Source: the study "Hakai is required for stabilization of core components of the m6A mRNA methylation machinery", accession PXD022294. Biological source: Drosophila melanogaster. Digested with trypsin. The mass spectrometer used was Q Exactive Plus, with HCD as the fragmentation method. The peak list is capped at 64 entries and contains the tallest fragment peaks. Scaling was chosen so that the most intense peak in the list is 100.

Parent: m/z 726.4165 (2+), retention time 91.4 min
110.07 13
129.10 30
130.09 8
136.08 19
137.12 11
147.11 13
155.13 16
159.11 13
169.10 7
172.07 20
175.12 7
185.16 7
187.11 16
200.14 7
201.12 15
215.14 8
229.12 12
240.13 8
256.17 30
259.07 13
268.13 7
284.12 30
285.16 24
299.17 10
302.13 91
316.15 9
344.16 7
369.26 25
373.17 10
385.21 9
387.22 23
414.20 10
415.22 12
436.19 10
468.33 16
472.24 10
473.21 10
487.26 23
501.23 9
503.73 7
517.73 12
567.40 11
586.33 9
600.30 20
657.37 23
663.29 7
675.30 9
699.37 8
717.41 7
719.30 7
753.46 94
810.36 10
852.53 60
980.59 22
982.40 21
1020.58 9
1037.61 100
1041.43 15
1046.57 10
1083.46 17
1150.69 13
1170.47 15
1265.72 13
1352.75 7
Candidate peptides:
1. VSDLGQVGEVVITK[Label:13C(6)15N(2)]: 99%
Theoretical neutral mass: 1450.8123 Da
Precursor mass error: +4.3 ppm
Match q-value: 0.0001
Source protein: Heat shock protein 60A (Hsp60A, O02649)
Location: 335-348
Annotated peaks: 155.13 y1; 256.17 y2; 369.26 y3; 468.33 y4; 567.40 y5; 753.46 y7; 852.53 y8; 980.59 y9; 1037.61 y10; 1150.69 y11; 1265.72 y12; 1352.75 y13; 187.11 b2; 302.13 b3; 415.22 b4; 472.24 b5; 600.30 b6; 699.37 b7; 137.12 y1-H2O; 1020.58 y10-NH3; 169.10 b2-H2O; 284.12 b3-H2O; 159.11 a2; 387.22 a4; 717.41 precursor-H2O(2+); 201.12 DL-CO internal; 215.14 IT internal; 229.12 DL internal; 285.16 GQV internal; 299.17 LGQ internal; 316.15 SDL internal; 373.17 SDLG internal; 385.21 VGEV internal; 414.20 DLGQ internal